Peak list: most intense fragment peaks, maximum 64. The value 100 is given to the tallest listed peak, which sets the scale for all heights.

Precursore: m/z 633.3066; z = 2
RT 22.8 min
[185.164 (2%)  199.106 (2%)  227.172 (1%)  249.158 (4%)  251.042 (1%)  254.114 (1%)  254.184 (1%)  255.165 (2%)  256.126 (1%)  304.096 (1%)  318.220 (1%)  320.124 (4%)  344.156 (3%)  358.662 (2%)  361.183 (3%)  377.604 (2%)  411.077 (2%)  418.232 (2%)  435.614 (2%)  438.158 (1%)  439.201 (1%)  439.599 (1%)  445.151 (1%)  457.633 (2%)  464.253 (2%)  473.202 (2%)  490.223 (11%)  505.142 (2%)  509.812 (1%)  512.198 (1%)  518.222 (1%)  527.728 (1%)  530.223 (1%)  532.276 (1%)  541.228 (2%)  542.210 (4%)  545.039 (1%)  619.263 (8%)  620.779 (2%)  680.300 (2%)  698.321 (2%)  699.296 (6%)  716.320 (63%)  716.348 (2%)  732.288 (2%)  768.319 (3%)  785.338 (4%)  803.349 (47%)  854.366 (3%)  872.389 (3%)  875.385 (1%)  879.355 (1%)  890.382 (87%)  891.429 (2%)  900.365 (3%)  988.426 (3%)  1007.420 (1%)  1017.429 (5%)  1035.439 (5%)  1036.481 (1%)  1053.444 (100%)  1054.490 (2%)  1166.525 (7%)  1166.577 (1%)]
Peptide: VLYSSPEEGER
P(correct): 0.99
Other possibilities: none
Modified residues: none; Precursor error: +4.0 ppm; Intensity explained: 80%; Bond coverage: 8 of 10; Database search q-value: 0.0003
Peak labels: a2 185.164; y3-NH3 344.156; y6^2 358.662; y3 361.183; int. EEGE 445.151; y4 490.223; y9-H2O^2 518.222; b5-H2O 532.276; int. PEEGE 542.210; y5 619.263; y6-NH3 699.296; y6 716.320; y7-H2O 785.338; y7 803.349; y8 890.382; y9-H2O 1035.439; y9 1053.444; y10 1166.525

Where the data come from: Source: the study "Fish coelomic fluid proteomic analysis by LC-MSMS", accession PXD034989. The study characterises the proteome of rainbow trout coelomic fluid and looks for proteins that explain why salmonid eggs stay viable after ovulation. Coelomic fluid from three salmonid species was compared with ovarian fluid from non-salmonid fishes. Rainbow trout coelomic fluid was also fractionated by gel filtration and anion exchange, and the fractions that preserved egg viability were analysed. Digestion: trypsin. Mass spectrometer used: timsTOF Pro.